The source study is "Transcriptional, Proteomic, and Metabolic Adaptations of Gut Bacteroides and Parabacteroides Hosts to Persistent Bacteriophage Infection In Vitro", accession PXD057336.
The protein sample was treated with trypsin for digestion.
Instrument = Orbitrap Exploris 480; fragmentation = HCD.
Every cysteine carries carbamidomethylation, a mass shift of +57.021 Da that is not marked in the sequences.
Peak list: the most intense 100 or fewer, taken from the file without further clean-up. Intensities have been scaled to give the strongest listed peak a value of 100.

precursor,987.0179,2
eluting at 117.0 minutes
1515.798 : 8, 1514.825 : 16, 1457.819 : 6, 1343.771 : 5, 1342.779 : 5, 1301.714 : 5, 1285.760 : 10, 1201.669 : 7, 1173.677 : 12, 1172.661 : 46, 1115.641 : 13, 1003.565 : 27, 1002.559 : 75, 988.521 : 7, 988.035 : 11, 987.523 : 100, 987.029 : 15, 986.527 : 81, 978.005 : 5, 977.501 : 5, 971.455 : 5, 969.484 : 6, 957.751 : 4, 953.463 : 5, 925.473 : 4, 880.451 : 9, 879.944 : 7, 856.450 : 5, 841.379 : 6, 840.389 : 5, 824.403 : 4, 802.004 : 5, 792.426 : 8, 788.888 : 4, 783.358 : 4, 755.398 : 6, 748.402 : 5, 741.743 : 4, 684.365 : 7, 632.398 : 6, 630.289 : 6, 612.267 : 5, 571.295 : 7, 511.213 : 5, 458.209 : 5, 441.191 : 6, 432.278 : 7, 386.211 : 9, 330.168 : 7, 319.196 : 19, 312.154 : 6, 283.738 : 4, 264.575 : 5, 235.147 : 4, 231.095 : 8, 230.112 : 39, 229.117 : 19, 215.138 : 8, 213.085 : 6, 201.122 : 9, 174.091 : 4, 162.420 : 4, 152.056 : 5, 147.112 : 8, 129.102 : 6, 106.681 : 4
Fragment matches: 147.112 y(1) +K, 319.196 y(3) +AT, 432.278 y(4) +I, 632.398 y(6) +SL, 792.426 y(7) +C, 1002.559 y(9) +PI, 1115.641 y(10) +L, 1172.661 y(11) +G, 1285.760 y(12) +L, 1342.779 y(13) +G, 1457.819 y(14) +D, 1514.825 y(15) +G, 229.117 b(2) +DL, 330.168 b(3) +T, 971.455 b(10), 129.102 y(1)-H2O, 312.154 b(3)-H2O, 441.191 b(4)-H2O, 783.358 b(8)-H2O, 840.389 b(9)-H2O, 953.463 b(10)-H2O, 201.122 a(2), 213.085 internal TE-H2O, 215.138 internal LT, 231.095 internal TE, 1003.565 y(9) 13C
Likeliest peptide: DLTEGDGLGLPICSLIATK, probability 0.99
Mods: only the fixed ones | Chemical formula: C85H145N21O30S | Theoretical neutral mass: 1972.0187 Da | Mass error: +1.3 ppm | Intensity explained: 43% | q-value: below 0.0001